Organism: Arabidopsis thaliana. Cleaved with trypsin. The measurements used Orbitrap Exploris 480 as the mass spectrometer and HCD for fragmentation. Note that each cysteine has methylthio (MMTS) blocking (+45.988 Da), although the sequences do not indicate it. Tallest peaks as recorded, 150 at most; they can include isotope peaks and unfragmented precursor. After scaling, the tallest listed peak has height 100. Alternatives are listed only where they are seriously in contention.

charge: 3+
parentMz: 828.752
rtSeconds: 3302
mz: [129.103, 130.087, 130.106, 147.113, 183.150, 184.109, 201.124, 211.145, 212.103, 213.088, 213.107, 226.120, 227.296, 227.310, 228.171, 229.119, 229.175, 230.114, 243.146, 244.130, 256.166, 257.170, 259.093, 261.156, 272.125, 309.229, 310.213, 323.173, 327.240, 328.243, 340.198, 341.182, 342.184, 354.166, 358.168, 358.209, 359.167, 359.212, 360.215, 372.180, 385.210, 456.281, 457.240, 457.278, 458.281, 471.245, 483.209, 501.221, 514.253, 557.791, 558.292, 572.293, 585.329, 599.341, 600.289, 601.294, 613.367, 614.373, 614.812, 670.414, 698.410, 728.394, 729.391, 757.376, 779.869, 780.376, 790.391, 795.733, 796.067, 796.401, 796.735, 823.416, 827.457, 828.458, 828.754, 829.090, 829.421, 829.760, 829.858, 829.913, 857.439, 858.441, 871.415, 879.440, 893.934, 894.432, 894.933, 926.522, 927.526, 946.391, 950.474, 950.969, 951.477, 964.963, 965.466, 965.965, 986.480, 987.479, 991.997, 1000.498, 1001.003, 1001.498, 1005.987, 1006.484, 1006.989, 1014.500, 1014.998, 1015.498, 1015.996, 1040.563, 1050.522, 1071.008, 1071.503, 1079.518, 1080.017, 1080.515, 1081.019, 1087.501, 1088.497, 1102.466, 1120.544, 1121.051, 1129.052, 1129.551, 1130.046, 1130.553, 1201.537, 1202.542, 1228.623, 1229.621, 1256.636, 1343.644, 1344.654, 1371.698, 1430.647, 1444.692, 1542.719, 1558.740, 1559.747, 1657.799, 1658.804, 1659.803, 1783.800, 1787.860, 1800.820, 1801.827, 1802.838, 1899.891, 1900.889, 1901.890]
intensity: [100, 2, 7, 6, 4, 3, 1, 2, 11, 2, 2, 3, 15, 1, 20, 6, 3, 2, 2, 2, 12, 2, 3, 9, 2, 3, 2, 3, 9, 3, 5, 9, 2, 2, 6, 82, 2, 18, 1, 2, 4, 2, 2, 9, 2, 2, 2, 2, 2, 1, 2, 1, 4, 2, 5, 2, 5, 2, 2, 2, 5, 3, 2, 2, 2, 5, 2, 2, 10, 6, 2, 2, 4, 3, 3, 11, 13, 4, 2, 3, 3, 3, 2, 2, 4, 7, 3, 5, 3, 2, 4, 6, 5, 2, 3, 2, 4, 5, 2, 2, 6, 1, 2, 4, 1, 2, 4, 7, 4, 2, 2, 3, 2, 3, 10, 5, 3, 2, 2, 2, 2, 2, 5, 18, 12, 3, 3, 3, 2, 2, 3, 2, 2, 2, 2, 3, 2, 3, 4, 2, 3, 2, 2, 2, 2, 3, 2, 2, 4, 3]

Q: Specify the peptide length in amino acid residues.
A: 22 residues.

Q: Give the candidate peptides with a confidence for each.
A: VKVEEIEVNTDNKEEDGVVPNK [high]

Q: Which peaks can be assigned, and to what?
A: 147.11 y1 +K, 261.16 y2 +N, 358.21 y3 +P, 457.28 y4 +V, 613.37 y6 +GV, 728.39 y7 +D, 857.44 y8 +E, 986.48 y9 +E, 557.79 y10^2 +K, 1228.62 y11 +N, 614.81 y11^2, 1343.64 y12 +D, 1444.69 y13 +T, 1558.74 y14 +N, 779.87 y14^2, 1657.80 y15 +V, 893.93 y16^2 +E, 950.47 y17^2 +I, 1015.00 y18^2 +E, 1079.52 y19^2 +E, 1129.05 y20^2 +V, 795.73 y21^3 +K, 228.17 b2 +VK, 327.24 b3 +V, 456.28 b4 +E, 585.33 b5 +E, 698.41 b6 +I, 926.52 b8 +EV, 1040.56 b9 +N, 1256.64 b11 +TD, 964.96 b17^2, 1014.50 b18^2 +V, 129.10 y1-H2O, 130.09 y1-NH3, 243.15 y2-H2O, 244.13 y2-NH3, 340.20 y3-H2O, 341.18 y3-NH3, 1006.48 y18-NH3^2, 1071.01 y19-NH3^2, 1120.54 y20-NH3^2, 211.15 b2-NH3, 309.23 b3-H2O, 310.21 b3-NH3, 1005.99 b18-NH3^2, 670.41 a6, 828.75 p^3, 184.11 internal PN-CO, 201.12 internal VE-CO, 212.10 internal PN, 229.12 internal VE, 256.17 internal GVV, 259.09 internal EE, 272.13 internal DGV, 354.17 internal EEI-H2O, 372.18 internal EEI, 471.25 internal VEEI, 501.22 internal EEIE, 130.11 y1-H2O 13C, 213.11 internal PN 13C, 229.18 b2 13C, 257.17 internal GVV 13C, 328.24 b3 13C, 342.18 y3-NH3 13C, 359.21 y3 13C, 360.22 y3 13C2, 458.28 y4 13C, 558.29 y10^2 13C, 614.37 y6 13C, 729.39 y7 13C, 858.44 y8 13C, 894.43 y16^2 13C, 894.93 y16^2 13C2, 927.53 b8 13C, 950.97 y17^2 13C, 951.48 y17^2 13C2, 965.47 b17^2 13C, 965.97 b17^2 13C2, 987.48 y9 13C, 1006.99 y18-NH3^2 13C, 1015.50 y18^2 13C, 1016.00 y18^2 13C2, 1071.50 y19-NH3^2 13C, 1121.05 y20-NH3^2 13C, 1229.62 y11 13C, 1344.65 y12 13C, 1559.75 y14 13C, 1658.80 y15 13C, 1659.80 y15 13C2